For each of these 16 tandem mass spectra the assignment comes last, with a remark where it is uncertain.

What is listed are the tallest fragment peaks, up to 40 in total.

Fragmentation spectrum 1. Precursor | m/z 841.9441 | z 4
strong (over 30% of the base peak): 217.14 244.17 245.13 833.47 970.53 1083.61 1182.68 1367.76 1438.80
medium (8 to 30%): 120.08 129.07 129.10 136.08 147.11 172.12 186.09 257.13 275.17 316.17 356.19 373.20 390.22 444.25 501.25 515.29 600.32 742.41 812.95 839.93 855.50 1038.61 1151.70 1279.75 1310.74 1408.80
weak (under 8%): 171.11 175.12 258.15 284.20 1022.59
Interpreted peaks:
* 175.12 = y1 +R
* 373.20 = y6²⁺
* 839.93 = y15²⁺
* 171.11 = b2 +VA
* 284.20 = b3 +L
* 1310.74 = b14
Proposed peptides:
1. VALALLEAQAATGTIM(ox)DPHSPESLSVDEAVRR picked at isotope +1: 60%
Precursor neutral mass: 3363.747 Da (M+1 peak)

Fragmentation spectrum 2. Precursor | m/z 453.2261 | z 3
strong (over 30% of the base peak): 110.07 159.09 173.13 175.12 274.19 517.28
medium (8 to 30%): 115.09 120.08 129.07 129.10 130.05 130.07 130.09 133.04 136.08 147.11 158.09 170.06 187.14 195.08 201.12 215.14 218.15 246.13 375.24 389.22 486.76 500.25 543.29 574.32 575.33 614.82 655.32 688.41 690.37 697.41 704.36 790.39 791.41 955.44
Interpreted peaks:
* 175.12 = y1 +R
* 274.19 = y2 +V
* 389.22 = y3 +D
* 517.28 = y4 +Q
* 790.39 = y6 +SW
* 614.82 = y10²⁺
* 655.32 = b6
* 158.09 = y1-NH3
* 500.25 = y4-NH3
* 159.09 = immonium W
Proposed peptides:
1. Q(deam)GRPQSWQDVR: 85%
2. QGRPQ(deam)SWQDVR: 15%
The site of the modification is ambiguous.
Formula: C57H88N20O19
Explained intensity: 41%
Protein's organism: Homo sapiens
Precursor neutral mass: 1356.656 Da
Order not fixed by the main ion series: G2-Q5

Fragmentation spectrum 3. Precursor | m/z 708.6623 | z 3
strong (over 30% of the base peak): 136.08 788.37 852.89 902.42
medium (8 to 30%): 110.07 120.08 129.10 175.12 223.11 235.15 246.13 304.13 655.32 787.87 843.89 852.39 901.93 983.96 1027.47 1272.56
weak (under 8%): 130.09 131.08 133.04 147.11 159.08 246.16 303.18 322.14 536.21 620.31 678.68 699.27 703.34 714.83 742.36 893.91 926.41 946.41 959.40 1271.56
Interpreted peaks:
* 175.12 = y1 +R
* 655.32 = y5
* 742.36 = y6 +S
* 959.40 = y8 +GC(cam)
* 1271.56 = y11 +PSQ
* 787.87 = y13²⁺ +FR
* 852.39 = y14²⁺ +E
* 901.93 = y15²⁺ +V
* 159.08 = b2 +AS
* 322.14 = b3 +Y
* 893.91 = b16²⁺
* 304.13 = b3-H2O
* 131.08 = a2
* 120.08 = immonium F
* 133.04 = immonium C(cam)
* 136.08 = immonium Y
Proposed peptides:
1. ASYVEFRPSQGC(cam)SPGYYR: 99%
Formula: C94H134N26O29S
Explained intensity: 42%
Protein's organism: Homo sapiens
Precursor neutral mass: 2122.965 Da
Order not fixed by the main ion series: A1-S2, F6-R7, P8-Q10, G11-C12, P14-Y16

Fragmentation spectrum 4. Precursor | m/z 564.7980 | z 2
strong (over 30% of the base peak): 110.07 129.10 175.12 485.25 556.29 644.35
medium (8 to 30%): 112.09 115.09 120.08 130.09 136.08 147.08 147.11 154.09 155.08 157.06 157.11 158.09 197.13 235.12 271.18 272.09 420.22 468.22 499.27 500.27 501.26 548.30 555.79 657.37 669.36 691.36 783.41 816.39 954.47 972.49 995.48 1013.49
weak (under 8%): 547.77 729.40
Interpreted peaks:
* 175.12 = y1 +R
* 644.35 = y6
* 816.39 = y8 +GD
* 972.49 = y10 +GV
* 485.25 = b5
* 556.29 = b6 +A
* 669.36 = b7 +I
* 783.41 = b8 +N
* 954.47 = b10 +NG
* 157.11 = y1-H2O
* 158.09 = y1-NH3
* 468.22 = b5-NH3
* 555.79 = precursor-H2O²⁺
* 112.09 = immonium R-NH3
Proposed peptides:
1. RGVGDAINNGR: 99%
Formula: C44H77N19O16
Explained intensity: 47%
Protein's organism: Homo sapiens
Precursor neutral mass: 1127.581 Da
Order not fixed by the main ion series: G2-V3, G4-D5, N9-G10

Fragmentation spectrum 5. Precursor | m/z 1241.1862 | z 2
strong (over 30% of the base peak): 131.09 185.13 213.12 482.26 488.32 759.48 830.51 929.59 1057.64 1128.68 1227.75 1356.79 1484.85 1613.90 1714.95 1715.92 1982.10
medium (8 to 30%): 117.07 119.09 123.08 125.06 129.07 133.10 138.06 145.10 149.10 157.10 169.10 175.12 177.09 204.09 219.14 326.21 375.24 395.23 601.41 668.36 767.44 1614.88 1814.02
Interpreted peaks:
* 175.12 = y1 +R
* 375.24 = y3 +SL
* 488.32 = y4 +L
* 601.41 = y5 +I
* 759.48 = y7 +SA
* 830.51 = y8 +A
* 929.59 = y9 +V
* 1057.64 = y10 +Q
* 1128.68 = y11 +A
* 1227.75 = y12 +V
* 1356.79 = y13 +E
* 1484.85 = y14 +Q
* 1613.90 = y15 +E
* 1714.95 = y16 +T
* 1814.02 = y17 +V
* 1982.10 = y19 +PA
* 213.12 = b2 +(ac)-AV
* 326.21 = b3 +L
* 668.36 = b7
* 767.44 = b8 +V
* 395.23 = b4-H2O
* 482.26 = b5-H2O
* 185.13 = a2
Proposed peptides:
1. (ac)-AVLSSPAVTEQEVAQVASAILSLR: 80%
Precursor neutral mass: 2480.358 Da

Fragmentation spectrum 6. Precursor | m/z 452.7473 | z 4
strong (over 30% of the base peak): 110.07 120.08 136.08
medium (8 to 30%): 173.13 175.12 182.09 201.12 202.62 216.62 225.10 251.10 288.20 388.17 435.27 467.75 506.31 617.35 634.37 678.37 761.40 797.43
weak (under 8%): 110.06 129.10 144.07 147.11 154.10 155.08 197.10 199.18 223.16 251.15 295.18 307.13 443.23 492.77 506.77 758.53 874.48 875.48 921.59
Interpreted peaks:
* 175.12 = y1 +R
* 288.20 = y2 +L
* 435.27 = y3 +F
* 506.31 = y4 +A
* 634.37 = y5 +Q
* 797.43 = y6 +Y
* 467.75 = y7²⁺ +H
* 761.40 = b7
* 874.48 = b8 +L
* 617.35 = y5-NH3
* 182.09 = b2-H2O
* 295.18 = b3-H2O
* 216.62 = b4-H2O²⁺
* 223.16 = internal LH-CO
* 251.15 = internal LH
* 110.07 = immonium H
* 120.08 = immonium F
* 136.08 = immonium Y
* 875.48 = b8 13C
Proposed peptides:
1. QALHS(-h2o)LELHYQAFLR: 50%
2. QALHSLE(-h2o)LHYQAFLR: 30%
The site of the modification is ambiguous.
Precursor neutral mass: 1806.960 Da

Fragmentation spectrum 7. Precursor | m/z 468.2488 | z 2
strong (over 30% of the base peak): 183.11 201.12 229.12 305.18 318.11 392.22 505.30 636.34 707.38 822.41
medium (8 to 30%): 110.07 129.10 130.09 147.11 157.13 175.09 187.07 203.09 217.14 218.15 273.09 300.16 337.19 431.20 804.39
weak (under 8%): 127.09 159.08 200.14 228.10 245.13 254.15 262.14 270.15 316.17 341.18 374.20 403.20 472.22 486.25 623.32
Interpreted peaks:
* 147.11 = y1 +K
* 218.15 = y2 +A
* 305.18 = y3 +S
* 392.22 = y4 +S
* 505.30 = y5 +I
* 636.34 = y6 +M
* 707.38 = y7 +A
* 822.41 = y8 +D
* 229.12 = b2 +ID
* 300.16 = b3 +A
* 431.20 = b4 +M
* 129.10 = y1-H2O
* 130.09 = y1-NH3
* 200.14 = y2-H2O
* 374.20 = y4-H2O
* 804.39 = y8-H2O
* 201.12 = a2
* 403.20 = a4
* 159.08 = internal SA
* 175.09 = internal AM-CO
* 187.07 = internal DA
* 203.09 = internal AM
* 217.14 = internal MI-CO
* 245.13 = internal MI
* 316.17 = internal AMI
* 318.11 = internal DAM
Proposed peptides:
1. IDAMISSAK: 99%
Formula: C39H70N10O14S
Explained intensity: 86%
Protein's organism: Homo sapiens
Precursor neutral mass: 934.483 Da
Order not fixed by the main ion series: none

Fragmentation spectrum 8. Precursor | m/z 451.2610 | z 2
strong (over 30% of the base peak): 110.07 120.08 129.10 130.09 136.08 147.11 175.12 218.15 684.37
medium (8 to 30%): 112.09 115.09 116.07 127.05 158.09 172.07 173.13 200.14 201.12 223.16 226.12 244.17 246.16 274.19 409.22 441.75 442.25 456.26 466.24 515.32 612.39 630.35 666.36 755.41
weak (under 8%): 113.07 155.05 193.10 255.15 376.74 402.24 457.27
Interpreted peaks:
* 147.11 = y1 +K
* 218.15 = y2 +A
* 684.37 = b6
* 755.41 = b7 +A
* 129.10 = y1-H2O
* 130.09 = y1-NH3
* 200.14 = y2-H2O
* 201.12 = y2-NH3
* 666.36 = b6-H2O
* 442.25 = precursor-H2O²⁺
* 112.09 = immonium R-NH3
Proposed peptides:
1. (ac)-SRLLGDAK: 30%
Precursor neutral mass: 900.507 Da

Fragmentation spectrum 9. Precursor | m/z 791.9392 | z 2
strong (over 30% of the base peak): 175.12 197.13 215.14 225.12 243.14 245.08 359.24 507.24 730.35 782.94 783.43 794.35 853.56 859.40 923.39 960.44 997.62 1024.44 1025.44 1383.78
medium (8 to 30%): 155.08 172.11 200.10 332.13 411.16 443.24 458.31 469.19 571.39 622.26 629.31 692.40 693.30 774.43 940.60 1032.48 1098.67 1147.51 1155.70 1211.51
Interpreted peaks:
* 175.12 = y1 +R
* 359.24 = y3 +AL
* 458.31 = y4 +V
* 571.39 = y5 +L
* 853.56 = y7 +PK(cam)
* 940.60 = y8 +S
* 997.62 = y9 +G
* 1098.67 = y10 +T
* 1155.70 = y11 +G
* 1383.78 = y15
* 692.40 = y15²⁺
* 200.10 = b2 +QA
* 411.16 = b6-NH3
* 172.11 = a2
* 782.94 = precursor-H2O²⁺
* 783.43 = precursor-NH3²⁺
Proposed peptides:
1. QAGGGGGTGSPK(cam)LVALR: 75%
Precursor neutral mass: 1581.864 Da

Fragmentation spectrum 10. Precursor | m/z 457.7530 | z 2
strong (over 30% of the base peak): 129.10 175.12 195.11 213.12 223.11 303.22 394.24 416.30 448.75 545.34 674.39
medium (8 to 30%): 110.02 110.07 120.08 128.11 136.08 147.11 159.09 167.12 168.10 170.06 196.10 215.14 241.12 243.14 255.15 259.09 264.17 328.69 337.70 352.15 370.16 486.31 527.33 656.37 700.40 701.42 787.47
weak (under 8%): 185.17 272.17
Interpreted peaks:
* 147.11 = y1 +K
* 303.22 = y2 +R
* 416.30 = y3 +I
* 545.34 = y4 +E
* 674.39 = y5 +E
* 337.70 = y5²⁺
* 241.12 = b2 +(ac)-TP
* 370.16 = b3 +E
* 129.10 = y1-H2O
* 527.33 = y4-H2O
* 264.17 = y4-H2O²⁺
* 656.37 = y5-H2O
* 328.69 = y5-H2O²⁺
* 223.11 = b2-H2O
* 352.15 = b3-H2O
* 213.12 = a2
* 448.75 = precursor-H2O²⁺
* 215.14 = internal EI-CO
* 243.14 = internal EI
* 259.09 = internal EE
Proposed peptides:
1. (ac)-TPEEIRK: 45%
2. (ac)-TPEELRK: 45%
I/L variants: identical fragment masses.
Precursor neutral mass: 913.491 Da

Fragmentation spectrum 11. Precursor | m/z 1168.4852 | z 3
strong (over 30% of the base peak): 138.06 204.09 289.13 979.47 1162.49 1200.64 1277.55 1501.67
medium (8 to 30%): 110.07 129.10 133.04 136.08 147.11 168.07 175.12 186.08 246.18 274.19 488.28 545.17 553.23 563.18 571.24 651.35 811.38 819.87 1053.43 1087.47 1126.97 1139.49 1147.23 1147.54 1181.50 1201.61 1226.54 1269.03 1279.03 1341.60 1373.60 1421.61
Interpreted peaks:
* 147.11 = y1 +K
* 246.18 = y2 +V
* 488.28 = y4 +NQ
* 651.35 = y5 +Y
* 811.38 = y6 +C(cam)
* 979.47 = y8 +PA
* 1139.49 = y9 +C(cam)
* 1226.54 = y10 +S
* 1373.60 = y11 +F
* 1501.67 = y13 +GA
* 819.87 = y14²⁺ +H
* 1126.97 = y20²⁺
* 1277.55 = y23²⁺ +PGF
* 1341.60 = y24²⁺ +K
* 1421.61 = y25²⁺ +C(cam)
* 563.18 = b5
* 129.10 = y1-H2O
* 1269.03 = y23-NH3²⁺
* 545.17 = b5-H2O
* 1162.49 = precursor-H2O³⁺
* 289.13 = internal C(cam)K
* 110.07 = immonium H
* 133.04 = immonium C(cam)
* 136.08 = immonium Y
Proposed peptides:
1. (ac)-SDGTC(cam)VC(cam)KPGFGGPNC(cam)EHGAFSC(cam)PAC(cam)YNQVK: 45%
Precursor neutral mass: 3502.434 Da

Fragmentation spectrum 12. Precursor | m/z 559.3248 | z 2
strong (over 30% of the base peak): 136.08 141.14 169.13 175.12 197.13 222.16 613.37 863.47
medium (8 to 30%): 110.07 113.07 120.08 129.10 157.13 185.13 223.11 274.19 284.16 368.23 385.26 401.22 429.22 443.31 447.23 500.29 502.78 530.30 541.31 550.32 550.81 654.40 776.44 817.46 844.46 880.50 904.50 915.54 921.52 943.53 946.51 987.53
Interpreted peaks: no assignments
Proposed peptides: no peptide assigned
Precursor neutral mass: 1116.635 Da

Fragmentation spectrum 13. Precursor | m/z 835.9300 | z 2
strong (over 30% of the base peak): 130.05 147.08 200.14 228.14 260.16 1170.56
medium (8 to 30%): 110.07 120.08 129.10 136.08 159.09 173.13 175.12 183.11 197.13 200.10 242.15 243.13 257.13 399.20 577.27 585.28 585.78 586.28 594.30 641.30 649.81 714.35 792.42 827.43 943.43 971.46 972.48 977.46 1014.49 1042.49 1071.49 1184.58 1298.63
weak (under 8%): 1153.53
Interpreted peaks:
* 147.08 = y1 +Q
* 260.16 = y2 +L
* 228.14 = b2 +NL
* 399.20 = b4 +GN
* 585.28 = b5 +W
* 971.46 = b8 +KEE
* 1042.49 = b9 +A
* 1170.56 = b10 +Q
* 585.78 = b10²⁺
* 1298.63 = b11 +Q
* 649.81 = b11²⁺
* 130.05 = y1-NH3
* 242.15 = y2-H2O
* 243.13 = y2-NH3
* 1153.53 = b10-NH3
* 577.27 = b10-NH3²⁺
* 641.30 = b11-NH3²⁺
* 200.14 = a2
* 200.10 = internal AQ
* 257.13 = internal QQ
* 159.09 = immonium W
* 586.28 = b10²⁺ 13C
Proposed peptides:
1. NLGNWKEEAQQLLQ: 99%
Formula: C73H115N21O24
Explained intensity: 70%
Protein's organism: Homo sapiens
Precursor neutral mass: 1669.845 Da
Order not fixed by the main ion series: N1-L2, G3-N4, K6-E8

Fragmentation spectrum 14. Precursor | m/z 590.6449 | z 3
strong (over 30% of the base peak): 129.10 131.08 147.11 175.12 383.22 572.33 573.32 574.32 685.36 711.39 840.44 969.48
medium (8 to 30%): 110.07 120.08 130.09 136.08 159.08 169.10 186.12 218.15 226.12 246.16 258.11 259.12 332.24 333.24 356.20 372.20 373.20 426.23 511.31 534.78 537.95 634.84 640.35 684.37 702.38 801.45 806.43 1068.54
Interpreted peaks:
* 175.12 = y1 +R
* 246.16 = y2 +A
* 383.22 = y3 +H
* 511.31 = y4 +K
* 640.35 = y5 +E
* 711.39 = y6 +A
* 356.20 = y6²⁺
* 840.44 = y7 +E
* 969.48 = y8 +E
* 1068.54 = y9 +V
* 534.78 = y9²⁺
* 634.84 = y11²⁺ +SL
* 685.36 = y12²⁺ +T
* 806.43 = y14²⁺ +GK(cam)
* 537.95 = y14³⁺
* 159.08 = b2 +SA
* 702.38 = b7
* 801.45 = b8 +V
* 684.37 = b7-H2O
* 131.08 = a2
* 110.07 = immonium H
Proposed peptides:
1. SAGK(cam)TSLVEEAEKHAR: 75%
Precursor neutral mass: 1768.913 Da

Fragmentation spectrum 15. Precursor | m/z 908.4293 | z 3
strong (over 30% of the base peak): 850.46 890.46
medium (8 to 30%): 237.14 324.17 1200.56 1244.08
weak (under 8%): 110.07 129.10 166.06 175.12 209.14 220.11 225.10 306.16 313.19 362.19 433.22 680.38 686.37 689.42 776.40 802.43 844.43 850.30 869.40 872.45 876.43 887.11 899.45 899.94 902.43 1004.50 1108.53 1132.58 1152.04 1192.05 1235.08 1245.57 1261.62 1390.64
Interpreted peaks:
* 175.12 = y1 +R
* 1108.53 = y19²⁺
* 1152.04 = y20²⁺ +S
* 1200.56 = y21²⁺ +P
* 1244.08 = y22²⁺ +S
* 237.14 = b2 +VH
* 324.17 = b3 +S
* 1192.05 = y21-NH3²⁺
* 1235.08 = y22-H2O²⁺
* 306.16 = b3-H2O
* 209.14 = a2
* 902.43 = precursor-H2O³⁺
* 110.07 = immonium H
Proposed peptides:
1. VHSPSGAVEEC(cam)HVS(fo)ELEPDKYAVR: 20%
2. VHSPSGAVEEC(cam)HVSELEPDK(fo)YAVR: 5%
The site of the modification is ambiguous.
Precursor neutral mass: 2722.266 Da

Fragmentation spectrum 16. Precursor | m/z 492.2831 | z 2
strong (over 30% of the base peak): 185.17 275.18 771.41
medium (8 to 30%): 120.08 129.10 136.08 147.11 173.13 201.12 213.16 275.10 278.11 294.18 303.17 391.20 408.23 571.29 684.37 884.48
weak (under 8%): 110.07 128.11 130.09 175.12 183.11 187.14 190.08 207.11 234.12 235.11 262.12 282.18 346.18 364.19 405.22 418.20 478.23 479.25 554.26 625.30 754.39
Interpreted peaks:
* 147.11 = y1 +K
* 294.18 = y2 +F
* 408.23 = y3 +N
* 571.29 = y4 +Y
* 684.37 = y5 +L
* 771.41 = y6 +S
* 884.48 = y7 +L
* 213.16 = b2 +VL
* 129.10 = y1-H2O
* 130.09 = y1-NH3
* 391.20 = y3-NH3
* 554.26 = y4-NH3
* 282.18 = b3-H2O
* 185.17 = a2
* 173.13 = internal LS-CO
* 183.11 = internal LS-H2O
* 201.12 = internal LS
* 278.11 = internal YN
* 364.19 = internal SLY
* 478.23 = internal SLYN
* 120.08 = immonium F
* 136.08 = immonium Y
Proposed peptides:
1. VLSLYNFK: 99%
Formula: C48H74N10O12
Explained intensity: 72%
Precursor neutral mass: 982.552 Da
Order not fixed by the main ion series: none

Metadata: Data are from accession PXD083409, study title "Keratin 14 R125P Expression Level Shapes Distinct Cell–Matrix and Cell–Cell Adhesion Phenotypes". Material from Homo sapiens was analysed. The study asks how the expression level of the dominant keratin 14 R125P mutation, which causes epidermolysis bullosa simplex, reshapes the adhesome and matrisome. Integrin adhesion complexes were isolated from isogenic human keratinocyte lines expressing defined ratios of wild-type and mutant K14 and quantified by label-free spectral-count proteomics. Enzyme used for proteolysis: trypsin. The measurements were made on Q Exactive HF.